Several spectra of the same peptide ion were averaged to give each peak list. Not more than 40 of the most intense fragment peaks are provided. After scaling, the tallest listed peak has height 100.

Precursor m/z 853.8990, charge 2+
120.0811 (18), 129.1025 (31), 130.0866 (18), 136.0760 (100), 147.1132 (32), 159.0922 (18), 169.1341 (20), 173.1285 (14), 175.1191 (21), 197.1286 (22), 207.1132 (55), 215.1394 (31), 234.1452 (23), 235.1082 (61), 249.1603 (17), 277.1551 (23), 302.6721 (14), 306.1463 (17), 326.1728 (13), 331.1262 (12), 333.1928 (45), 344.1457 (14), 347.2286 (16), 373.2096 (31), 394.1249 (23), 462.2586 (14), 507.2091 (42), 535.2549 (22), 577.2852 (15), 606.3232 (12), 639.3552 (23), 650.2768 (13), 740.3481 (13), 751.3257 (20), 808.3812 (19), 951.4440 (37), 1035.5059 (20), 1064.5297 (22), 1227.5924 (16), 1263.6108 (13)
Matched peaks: 147.1132 -> y1 +K, 333.1928 -> y2 +W, 535.2549 -> y4 +SD, 650.2768 -> y5 +S[Formyl], 751.3257 -> y6 +T, 951.4440 -> y8 +SL, 1064.5297 -> y9 +L, 1227.5924 -> y10 +Y, 235.1082 -> b2 +YA, 306.1463 -> b3 +A, 129.1025 -> y1-H2O, 130.0866 -> y1-NH3, 207.1132 -> a2, 197.1286 -> int LT-H2O, 215.1394 -> int LT, 249.1603 -> int YL-CO, 277.1551 -> int YL, 136.0760 -> immonium Y, 159.0922 -> immonium W
Candidate: YAASSYLSLTS[Formyl]SDWK
Probability correct: 85%
Lower-ranked matches: YAASSYLSLTSS[Formyl]DWK 10%
The peaks do not settle the modification site.
Calculated mass: 1705.7835 Da; Bond coverage: 10 of 14; Stretches of unproven order: Y1-A2, S8-L9, S12-D13

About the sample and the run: organism=Escherichia coli. Spectra were acquired by HCD fragmentation.